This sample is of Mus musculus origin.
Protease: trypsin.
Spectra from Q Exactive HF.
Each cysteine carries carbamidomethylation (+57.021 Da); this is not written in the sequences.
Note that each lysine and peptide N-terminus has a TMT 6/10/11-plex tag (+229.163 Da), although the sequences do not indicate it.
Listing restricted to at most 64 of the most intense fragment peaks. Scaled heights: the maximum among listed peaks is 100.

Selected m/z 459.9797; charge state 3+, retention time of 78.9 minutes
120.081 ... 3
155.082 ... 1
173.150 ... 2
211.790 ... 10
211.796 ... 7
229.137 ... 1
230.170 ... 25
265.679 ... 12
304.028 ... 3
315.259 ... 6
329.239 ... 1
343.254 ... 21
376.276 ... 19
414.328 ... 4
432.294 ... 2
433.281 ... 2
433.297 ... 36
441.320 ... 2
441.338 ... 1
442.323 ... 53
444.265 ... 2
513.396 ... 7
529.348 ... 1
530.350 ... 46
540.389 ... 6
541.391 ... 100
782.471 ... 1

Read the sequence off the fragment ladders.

Precursor: m/z 459.9797; charge: 3+; neutral mass: 1376.917 Da.

y ions: C-terminus first, starting mass water plus a proton (19.018):
y1 376.276: +357.258 = K(+229.16)
y2 433.297: +57.021 = G
y3 530.350: +97.053 = P
Subtracting the last y ion from MH+: 847.57 = a gap (residues unknown)

b ions, from the N-terminus, starting at a proton (1.007):
b1 343.254: +342.247 = L/I with the terminal +229.16
b2 442.323: +99.069 = V
b3 541.391: +99.068 = V

Joining the ladders at b 541.391 and y 530.350: 307.19 = a gap (residues unknown)

So far the sequence reads LVV[gap 307.19]PGK, with masses in place of the unread parts. L is written for L/I.

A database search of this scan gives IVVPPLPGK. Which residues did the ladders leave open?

307.19: PPL, 307.190 by calculation
Calculated mass 1376.916 Da; observed 1376.917 Da.

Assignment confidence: high, 99%
Ions assigned: y1 +K at 376.276 | y2 +G at 433.297 | y3 +P at 530.350 | y3(2+) at 265.679 | b1 +I at 343.254 | b2 +V at 442.323 | b3 +V at 541.391 | a1 at 315.259 | a2 at 414.328 | a3 at 513.396 | int(PG) at 155.082 | cleaved tag at 230.170